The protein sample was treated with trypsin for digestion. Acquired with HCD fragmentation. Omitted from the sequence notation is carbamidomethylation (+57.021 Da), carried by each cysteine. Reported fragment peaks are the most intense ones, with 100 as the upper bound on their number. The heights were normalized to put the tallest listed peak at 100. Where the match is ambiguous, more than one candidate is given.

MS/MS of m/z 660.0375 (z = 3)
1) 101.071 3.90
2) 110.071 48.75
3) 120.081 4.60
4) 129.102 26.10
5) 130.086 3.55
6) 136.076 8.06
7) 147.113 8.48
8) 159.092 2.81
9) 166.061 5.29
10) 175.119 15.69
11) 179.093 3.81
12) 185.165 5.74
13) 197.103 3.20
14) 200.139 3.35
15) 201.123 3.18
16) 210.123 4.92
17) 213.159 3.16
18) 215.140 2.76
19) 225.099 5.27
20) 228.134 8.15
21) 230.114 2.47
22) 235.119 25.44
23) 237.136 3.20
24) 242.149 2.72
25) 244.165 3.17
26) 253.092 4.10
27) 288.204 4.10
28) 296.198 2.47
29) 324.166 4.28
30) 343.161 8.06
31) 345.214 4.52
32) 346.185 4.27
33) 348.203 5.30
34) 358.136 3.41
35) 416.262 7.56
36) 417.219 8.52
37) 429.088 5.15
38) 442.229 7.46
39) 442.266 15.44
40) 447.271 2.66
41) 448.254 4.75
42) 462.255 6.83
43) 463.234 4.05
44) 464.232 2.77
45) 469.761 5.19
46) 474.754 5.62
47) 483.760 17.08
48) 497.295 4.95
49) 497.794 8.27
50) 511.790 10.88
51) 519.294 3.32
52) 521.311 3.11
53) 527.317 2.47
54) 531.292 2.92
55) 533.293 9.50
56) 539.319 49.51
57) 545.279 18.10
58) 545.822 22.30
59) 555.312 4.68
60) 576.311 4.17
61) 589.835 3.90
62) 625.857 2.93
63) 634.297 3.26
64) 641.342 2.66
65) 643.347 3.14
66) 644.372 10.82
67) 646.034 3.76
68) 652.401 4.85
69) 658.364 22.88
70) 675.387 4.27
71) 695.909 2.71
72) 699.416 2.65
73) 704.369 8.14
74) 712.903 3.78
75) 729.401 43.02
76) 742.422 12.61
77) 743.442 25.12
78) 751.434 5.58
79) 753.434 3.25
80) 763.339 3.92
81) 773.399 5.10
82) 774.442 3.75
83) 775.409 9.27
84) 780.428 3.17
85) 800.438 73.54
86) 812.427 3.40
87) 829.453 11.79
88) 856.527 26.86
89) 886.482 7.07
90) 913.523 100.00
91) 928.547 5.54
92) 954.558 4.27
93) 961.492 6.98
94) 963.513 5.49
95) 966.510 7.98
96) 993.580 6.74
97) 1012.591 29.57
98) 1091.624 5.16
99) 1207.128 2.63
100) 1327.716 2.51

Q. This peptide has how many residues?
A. 18 amino acid residues.

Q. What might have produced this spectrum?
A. {"[Carbamyl]-RVSEKVSHVLAALQAGNR": "firm, 99%"}

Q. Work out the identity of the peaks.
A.
Q immonium: 101.071
H immonium: 110.071
y1: 175.119
int VL-CO: 185.165
int SH-CO: 197.103
int VL: 213.159
int SH: 225.099
int HV: 237.136
int LQ: 242.149
int VSH: 324.166
y3: 346.185
y4: 417.219
b8-H2O++: 474.754
b8++: 483.760
b9++: 533.293
y5: 545.279
b10++: 589.835
y6-NH3: 641.342
b5: 643.347
y6: 658.364
y7: 729.401
b6: 742.422
y8: 800.438
b7-NH3: 812.427
b7: 829.453
y9: 913.523
b8: 966.510
y10: 1012.591

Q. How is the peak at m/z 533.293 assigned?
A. Peak at m/z 533.293, assigned b9++: the first 9 residues (RVSEKVSHV), charge 2+.

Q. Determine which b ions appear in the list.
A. b5, b6, b7, b8, b9 and b10.

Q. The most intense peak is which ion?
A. That's y9 at m/z 913.523, in other words the last 9 residues (LAALQAGNR), charge 1+.

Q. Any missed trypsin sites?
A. The chain stayed uncut after R1 and K5, which makes 2.